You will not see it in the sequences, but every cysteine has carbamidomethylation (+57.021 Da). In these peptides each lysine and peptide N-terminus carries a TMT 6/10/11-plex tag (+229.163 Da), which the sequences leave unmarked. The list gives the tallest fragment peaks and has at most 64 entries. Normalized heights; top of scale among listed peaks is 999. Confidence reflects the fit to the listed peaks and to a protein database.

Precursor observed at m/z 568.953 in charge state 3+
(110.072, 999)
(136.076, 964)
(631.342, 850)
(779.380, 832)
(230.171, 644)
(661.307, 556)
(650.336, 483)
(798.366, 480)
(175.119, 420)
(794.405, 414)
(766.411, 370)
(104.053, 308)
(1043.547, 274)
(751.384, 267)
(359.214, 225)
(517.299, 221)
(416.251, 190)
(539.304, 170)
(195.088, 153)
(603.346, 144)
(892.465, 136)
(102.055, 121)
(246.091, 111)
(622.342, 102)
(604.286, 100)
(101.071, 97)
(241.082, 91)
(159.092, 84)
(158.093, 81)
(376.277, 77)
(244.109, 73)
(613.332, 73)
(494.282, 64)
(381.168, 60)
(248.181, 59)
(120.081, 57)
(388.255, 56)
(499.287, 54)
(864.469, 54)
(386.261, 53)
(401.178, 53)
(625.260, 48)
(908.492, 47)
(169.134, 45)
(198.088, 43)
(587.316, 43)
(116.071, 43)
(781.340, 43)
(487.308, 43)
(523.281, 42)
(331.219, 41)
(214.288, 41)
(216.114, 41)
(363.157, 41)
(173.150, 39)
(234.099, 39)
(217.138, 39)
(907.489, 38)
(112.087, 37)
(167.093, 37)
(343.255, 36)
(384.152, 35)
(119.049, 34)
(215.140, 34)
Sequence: WTNYIHGWQDR
Match confidence: almost certain, 99%
PTMs: only the fixed ones
Molecular formula: C76[13C]4H110N21[15N]O20
Theoretical neutral mass: 1703.8371 Da
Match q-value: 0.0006
Taxon: Homo sapiens
Measured neutral mass: 1703.837 Da
Order taken from the database: W8-D10
Assigned peaks: {"y1": 175.119, "y4": 604.286, "y5": 661.307, "y6": 798.366, "b1": 416.251, "b2": 517.299, "b3": 631.342, "b4": 794.405, "b5": 907.489, "y1-NH3": 158.093, "y3-NH3": 401.178, "y6-NH3": 781.340, "b2-H2O": 499.287, "b3-H2O": 613.332, "a1": 388.255, "a3": 603.346, "a4": 766.411, "internal HG-CO": 167.093, "internal HG": 195.088, "internal GW-CO": 216.114, "internal GW": 244.109, "internal HGW": 381.168, "immonium Q": 101.071, "immonium H": 110.072, "immonium R-NH3": 112.087, "immonium Y": 136.076, "immonium W": 159.092, "cleaved tag": 230.171}

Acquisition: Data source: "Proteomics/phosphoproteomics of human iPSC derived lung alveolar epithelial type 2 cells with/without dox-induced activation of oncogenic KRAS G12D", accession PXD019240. Sample organism: Homo sapiens. The sample: strain: iPSC line with NKX2-1 GFP and SFTPC tdTomato reporters; material: iPSC-derived alveolar epithelial type 2 cells; genotype: doxycycline-inducible KRAS G12D in AAVS1; extract: whole proteome; tmt mix: doxycycline vs vehicle. Cleaved with trypsin. Data were collected on Q Exactive HF-X. Fragments with a clear isotope pattern were recalculated as singly charged ions.